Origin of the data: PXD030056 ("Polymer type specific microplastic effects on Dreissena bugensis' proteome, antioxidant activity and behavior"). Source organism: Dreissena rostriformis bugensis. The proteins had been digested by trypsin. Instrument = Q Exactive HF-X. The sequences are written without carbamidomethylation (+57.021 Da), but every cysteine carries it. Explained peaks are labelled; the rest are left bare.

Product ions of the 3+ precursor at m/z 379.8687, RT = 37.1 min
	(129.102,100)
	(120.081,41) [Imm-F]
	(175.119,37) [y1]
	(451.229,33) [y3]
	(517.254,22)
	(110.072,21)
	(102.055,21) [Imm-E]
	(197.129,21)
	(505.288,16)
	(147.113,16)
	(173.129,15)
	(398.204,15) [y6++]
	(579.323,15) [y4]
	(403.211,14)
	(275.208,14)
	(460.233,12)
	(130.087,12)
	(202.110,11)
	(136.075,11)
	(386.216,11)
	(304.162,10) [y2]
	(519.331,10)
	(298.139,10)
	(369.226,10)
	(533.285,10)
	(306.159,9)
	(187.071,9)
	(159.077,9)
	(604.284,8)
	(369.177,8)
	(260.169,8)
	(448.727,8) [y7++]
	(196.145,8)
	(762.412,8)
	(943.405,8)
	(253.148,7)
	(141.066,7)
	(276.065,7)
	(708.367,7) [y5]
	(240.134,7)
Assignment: QLTSEKFER
P(correct): 0.99
Error: +1.5 ppm
Backbone bonds with an ion: 7 of 8
Neutral mass: 1136.584 Da